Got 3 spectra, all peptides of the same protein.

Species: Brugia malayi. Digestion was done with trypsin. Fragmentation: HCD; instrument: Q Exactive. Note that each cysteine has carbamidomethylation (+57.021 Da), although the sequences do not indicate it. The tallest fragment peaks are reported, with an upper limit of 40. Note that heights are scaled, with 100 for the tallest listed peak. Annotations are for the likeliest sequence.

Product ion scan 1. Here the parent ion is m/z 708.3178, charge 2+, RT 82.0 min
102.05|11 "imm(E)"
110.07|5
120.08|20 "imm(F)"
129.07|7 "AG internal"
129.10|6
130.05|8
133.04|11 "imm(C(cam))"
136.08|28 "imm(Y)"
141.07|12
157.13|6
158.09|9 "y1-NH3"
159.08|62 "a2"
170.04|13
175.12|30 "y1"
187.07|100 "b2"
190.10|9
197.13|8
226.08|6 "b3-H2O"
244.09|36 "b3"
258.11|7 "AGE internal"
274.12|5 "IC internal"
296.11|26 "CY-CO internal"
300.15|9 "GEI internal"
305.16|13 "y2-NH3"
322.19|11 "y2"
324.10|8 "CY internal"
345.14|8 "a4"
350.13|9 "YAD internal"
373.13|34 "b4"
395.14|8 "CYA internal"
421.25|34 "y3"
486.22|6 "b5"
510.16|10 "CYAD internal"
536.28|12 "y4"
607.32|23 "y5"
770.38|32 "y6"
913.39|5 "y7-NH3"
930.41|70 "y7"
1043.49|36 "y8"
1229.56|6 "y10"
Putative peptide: DAGEICYADVFR (prob. 0.99)

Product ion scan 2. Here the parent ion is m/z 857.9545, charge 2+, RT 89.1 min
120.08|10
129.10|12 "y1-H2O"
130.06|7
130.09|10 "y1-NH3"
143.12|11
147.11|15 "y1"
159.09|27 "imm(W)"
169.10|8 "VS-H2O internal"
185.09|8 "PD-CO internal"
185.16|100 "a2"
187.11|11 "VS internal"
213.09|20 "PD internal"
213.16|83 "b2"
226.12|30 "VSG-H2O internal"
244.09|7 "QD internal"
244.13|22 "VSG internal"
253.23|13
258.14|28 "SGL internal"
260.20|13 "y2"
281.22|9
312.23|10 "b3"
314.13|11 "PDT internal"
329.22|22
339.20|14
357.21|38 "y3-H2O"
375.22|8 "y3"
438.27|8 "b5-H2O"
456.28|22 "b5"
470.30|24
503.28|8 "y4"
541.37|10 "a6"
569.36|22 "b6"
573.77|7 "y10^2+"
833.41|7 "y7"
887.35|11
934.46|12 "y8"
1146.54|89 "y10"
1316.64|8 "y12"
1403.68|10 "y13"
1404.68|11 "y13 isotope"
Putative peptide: VIVSGLPDTGSWQDLK (prob. 0.99)

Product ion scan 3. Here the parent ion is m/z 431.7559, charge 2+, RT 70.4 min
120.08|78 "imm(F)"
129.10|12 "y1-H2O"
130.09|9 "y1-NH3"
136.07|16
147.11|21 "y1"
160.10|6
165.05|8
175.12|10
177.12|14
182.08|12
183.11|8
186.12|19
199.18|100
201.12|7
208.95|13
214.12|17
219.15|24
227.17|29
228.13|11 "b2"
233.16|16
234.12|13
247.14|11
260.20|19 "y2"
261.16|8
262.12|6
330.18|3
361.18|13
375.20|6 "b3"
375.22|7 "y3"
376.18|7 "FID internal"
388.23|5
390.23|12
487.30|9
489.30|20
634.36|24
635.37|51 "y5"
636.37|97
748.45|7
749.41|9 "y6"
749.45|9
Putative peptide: INFIDIK (prob. 0.98)

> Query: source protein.
Bm7293, isoform a (bma-rsp-3.1, A0A0J9Y154).

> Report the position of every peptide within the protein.
INFIDIK (46-52), VIVSGLPDTGSWQDLK (126-141), DAGEICYADVFR (146-157).

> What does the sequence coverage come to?
The sequence coverage is 35 of 277 residues, equal to 13%.